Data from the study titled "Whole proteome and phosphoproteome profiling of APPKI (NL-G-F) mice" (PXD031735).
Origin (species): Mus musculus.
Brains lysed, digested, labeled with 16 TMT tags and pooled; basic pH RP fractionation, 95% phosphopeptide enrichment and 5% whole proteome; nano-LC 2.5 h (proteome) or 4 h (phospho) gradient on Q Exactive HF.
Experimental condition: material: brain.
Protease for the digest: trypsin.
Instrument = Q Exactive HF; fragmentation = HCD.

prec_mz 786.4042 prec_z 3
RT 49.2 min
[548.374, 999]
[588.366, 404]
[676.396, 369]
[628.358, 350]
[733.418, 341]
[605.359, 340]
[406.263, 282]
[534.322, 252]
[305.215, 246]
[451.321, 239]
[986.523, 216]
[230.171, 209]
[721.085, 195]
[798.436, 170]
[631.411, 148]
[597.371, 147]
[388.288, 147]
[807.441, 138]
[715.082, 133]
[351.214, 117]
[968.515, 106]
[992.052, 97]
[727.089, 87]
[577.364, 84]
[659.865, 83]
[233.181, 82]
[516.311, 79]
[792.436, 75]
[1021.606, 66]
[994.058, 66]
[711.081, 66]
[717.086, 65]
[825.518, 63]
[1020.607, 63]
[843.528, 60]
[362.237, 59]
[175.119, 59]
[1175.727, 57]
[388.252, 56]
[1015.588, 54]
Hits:
- (+304.21)-TQAAGPSS(+79.97)PPRPPT(+79.97)PK(+304.21) - 85%
- (+304.21)-TQAAGPS(+79.97)SPPRPPT(+79.97)PK(+304.21) - 10%
Positional isomers that this scan does not fully resolve.
Calculated monoisotopic mass: 2356.1839 Da; Matched intensity: 62%; From protein: DNA repair protein XRCC1 (Xrcc1, Q60596); Precursor neutral mass: 2356.191 Da; Order taken from the database: P6-T14
Identified fragments for the leading candidate: y2 at 548.37 | y8-H3PO4++ at 588.37 | b4 at 676.40 | b5 at 733.42 | b3 at 605.36 | b1 at 406.26 | b2 at 534.32 | cleaved tag at 305.22 | y1 at 451.32 | b8-H3PO4 at 986.52 | y3-H3PO4 at 631.41 | internal PPR at 351.21 | a3 at 577.36 | b2-H2O at 516.31 | y5-H3PO4 at 825.52 | y8-H3PO4 at 1175.73